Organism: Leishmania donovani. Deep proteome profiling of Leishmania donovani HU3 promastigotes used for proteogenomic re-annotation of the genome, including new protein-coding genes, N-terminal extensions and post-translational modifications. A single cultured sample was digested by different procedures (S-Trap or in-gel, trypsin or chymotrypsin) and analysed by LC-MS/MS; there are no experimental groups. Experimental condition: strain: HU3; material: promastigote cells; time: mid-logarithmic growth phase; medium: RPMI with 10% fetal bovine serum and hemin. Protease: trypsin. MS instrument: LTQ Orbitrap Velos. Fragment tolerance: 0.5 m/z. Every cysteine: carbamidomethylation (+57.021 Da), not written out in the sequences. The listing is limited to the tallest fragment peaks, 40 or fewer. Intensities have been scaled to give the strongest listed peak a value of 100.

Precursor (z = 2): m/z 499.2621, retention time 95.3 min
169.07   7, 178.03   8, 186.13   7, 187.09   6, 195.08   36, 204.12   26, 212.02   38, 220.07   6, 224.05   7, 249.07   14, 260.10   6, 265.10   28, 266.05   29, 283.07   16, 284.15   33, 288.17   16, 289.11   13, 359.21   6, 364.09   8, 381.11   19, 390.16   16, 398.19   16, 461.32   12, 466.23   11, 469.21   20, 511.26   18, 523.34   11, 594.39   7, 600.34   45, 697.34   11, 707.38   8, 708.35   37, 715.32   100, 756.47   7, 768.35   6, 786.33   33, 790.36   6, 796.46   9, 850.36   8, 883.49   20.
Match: NPADLPWGK (confidence 99%)
Modified residues: none
Theoretical neutral mass: 996.5029 Da
Error: +6.8 ppm
Backbone bonds with an ion: 7 of 8
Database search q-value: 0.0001
Order not shown by the fragments: G8-K9
Ion assignments:
  186.13 y2-18
  195.08 b2-17
  204.12 y2
  212.02 b2
  265.10 b3-18
  266.05 b3-17
  283.07 b3
  381.11 b4-17
  390.16 y3
  398.19 b4
  469.21 y4-18
  511.26 b5
  600.34 y5
  697.34 y6-18
  715.32 y6
  768.35 y7-18
  786.33 y7
  883.49 y8